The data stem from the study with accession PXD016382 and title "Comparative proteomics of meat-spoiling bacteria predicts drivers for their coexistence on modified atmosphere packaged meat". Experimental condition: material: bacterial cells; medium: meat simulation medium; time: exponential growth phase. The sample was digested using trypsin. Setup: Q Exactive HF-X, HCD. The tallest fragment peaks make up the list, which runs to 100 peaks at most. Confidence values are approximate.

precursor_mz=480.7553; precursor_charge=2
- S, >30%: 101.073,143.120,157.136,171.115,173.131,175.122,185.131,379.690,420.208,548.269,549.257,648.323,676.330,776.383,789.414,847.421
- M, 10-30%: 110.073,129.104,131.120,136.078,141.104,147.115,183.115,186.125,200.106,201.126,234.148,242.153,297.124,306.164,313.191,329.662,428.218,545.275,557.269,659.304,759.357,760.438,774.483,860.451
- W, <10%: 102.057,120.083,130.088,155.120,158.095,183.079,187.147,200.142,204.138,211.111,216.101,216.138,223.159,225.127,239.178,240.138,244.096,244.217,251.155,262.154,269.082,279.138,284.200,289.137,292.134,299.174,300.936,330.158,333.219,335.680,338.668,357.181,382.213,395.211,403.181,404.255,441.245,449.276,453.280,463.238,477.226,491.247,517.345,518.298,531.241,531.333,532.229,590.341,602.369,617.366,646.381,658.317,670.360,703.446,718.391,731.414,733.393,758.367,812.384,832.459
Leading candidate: LAQVENMR (0.99)
PTMs: none; Molecular formula: C39H69N13O13S; Error: +10.6 ppm; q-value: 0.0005; From protein: ATP-dependent helicase (BTBSAS_10292, A0A1D2L254); Protein positions: 229-236; Organism: Brochothrix thermosphacta; Precursor neutral mass: 959.496 Da; Order not fixed by the main ion series: none
Annotated peaks: immonium Q (101.073), immonium E (102.057), a2 (157.136), y1-NH3 (158.095), y1 (175.122), b2 (185.131), y2-NH3 (289.137), int. AQV (299.174), y2 (306.164), b3 (313.191), int. QVE (357.181), y6-H2O^2+ (379.690), y3-NH3 (403.181), y3 (420.208), int. AQVE (428.218), y4-H2O (531.241), y4-NH3 (532.229), y4 (549.257), y5 (648.323), y6-H2O (758.367), y6-NH3 (759.357), y6 (776.383), y7 (847.421)
Likely interfering peptide: VALQGNAMR (2+), giving b2 (171.115), b3 (284.200), y4 (491.247), y5 (548.269), y6 (676.330), y7 (789.414), y8 (860.451)